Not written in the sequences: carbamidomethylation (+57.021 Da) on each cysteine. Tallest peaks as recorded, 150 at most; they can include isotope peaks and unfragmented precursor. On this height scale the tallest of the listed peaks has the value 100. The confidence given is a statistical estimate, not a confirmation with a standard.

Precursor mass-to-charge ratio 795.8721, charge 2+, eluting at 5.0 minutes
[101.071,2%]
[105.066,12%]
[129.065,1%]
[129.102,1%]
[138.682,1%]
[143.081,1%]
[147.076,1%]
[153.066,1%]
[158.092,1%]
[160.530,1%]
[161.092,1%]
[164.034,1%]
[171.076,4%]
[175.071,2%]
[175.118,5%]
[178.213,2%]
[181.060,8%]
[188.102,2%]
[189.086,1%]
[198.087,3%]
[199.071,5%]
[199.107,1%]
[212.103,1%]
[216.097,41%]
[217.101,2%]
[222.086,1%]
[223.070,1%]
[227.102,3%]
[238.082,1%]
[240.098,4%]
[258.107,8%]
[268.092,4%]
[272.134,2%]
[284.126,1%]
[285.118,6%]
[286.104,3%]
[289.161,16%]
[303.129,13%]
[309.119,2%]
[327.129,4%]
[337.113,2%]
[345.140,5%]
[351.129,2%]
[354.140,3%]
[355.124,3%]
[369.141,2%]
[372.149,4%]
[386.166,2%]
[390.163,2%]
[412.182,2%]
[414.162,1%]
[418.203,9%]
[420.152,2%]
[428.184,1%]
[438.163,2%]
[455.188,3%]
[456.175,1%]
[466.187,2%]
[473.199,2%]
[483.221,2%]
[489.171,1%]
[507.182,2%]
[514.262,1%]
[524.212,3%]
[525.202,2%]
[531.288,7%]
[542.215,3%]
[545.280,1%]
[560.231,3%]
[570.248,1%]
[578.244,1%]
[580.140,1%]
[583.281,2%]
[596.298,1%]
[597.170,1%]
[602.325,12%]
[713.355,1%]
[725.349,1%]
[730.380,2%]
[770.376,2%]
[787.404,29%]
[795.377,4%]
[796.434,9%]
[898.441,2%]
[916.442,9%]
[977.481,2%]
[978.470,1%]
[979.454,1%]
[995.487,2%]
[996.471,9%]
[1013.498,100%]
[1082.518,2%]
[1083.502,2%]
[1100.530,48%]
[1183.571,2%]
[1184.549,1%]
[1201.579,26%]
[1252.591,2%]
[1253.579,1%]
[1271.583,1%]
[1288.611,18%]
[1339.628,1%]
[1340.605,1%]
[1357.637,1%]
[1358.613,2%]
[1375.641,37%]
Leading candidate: SQSSTSPEGQALENR (99%)
Modified residues: none | Elemental formula: C62H103N21O28 | Theoretical neutral mass: 1589.7281 Da | Mass error: +0.9 ppm | Intensity explained: 79% | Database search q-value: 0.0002 | Neutral mass: 1589.730 Da | Residues whose order the peaks leave open: S1-Q2
What each peak is:
y1+: 175.118
y2+: 289.161
y3+: 418.203
y4+: 531.288
y5+: 602.325
y6+: 730.380
y7+: 787.404
y8+: 916.442
y9+: 1013.498
y10+: 1100.530
y11+: 1201.579
y12+: 1288.611
y13+: 1375.641
b2+: 216.097
b3+: 303.129
b4+: 390.163
b6+: 578.244
y1-NH3+: 158.092
y2-NH3+: 272.134
y4-NH3+: 514.262
y6-NH3+: 713.355
y7-NH3+: 770.376
y8-H2O+: 898.441
y9-H2O+: 995.487
y9-NH3+: 996.471
y10-H2O+: 1082.518
y10-NH3+: 1083.502
y11-H2O+: 1183.571
y11-NH3+: 1184.549
y12-NH3+: 1271.583
y13-H2O+: 1357.637
y13-NH3+: 1358.613
b2-H2O+: 198.087
b2-NH3+: 199.071
b3-H2O+: 285.118
b3-NH3+: 286.104
b4-H2O+: 372.149
b5-H2O+: 473.199
b6-H2O+: 560.231
a2+: 188.102
int SS-CO: 147.076
int ST-CO: 161.092
int ST-H2O: 171.076
int SS: 175.071
int ST: 189.086
int PE-CO: 199.107
int PE: 227.102
int PEG: 284.126
int EGQA: 386.166
int PEGQ: 412.182
int PEGQA: 483.221
int PEGQAL: 596.298
imm Q: 101.071
b2+ iso1: 217.101

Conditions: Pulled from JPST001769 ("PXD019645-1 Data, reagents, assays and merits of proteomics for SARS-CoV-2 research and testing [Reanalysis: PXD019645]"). Enzymatic digestion was performed using trypsin. The mass spectrometer was Orbitrap Fusion Lumos.